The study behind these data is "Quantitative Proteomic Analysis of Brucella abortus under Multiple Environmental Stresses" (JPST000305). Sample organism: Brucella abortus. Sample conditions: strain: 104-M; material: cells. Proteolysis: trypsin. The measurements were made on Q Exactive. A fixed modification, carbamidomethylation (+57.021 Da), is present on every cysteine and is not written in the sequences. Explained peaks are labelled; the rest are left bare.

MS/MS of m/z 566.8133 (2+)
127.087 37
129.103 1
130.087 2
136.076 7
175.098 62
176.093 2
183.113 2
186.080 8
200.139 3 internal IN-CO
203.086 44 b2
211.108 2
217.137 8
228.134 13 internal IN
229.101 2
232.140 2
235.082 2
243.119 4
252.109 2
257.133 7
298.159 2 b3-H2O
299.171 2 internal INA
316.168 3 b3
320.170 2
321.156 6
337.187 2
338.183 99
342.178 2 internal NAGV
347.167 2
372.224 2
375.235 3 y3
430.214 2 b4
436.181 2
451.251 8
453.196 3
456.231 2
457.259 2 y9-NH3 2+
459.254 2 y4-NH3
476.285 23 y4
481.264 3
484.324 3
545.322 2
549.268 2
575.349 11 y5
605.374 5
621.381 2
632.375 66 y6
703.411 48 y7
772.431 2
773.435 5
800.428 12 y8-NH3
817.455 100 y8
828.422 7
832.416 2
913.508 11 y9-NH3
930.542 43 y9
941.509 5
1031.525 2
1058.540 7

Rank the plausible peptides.
AMINAGVTTVR, 99%

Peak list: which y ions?
y3, y4, y5, y6, y7, y8 and y9.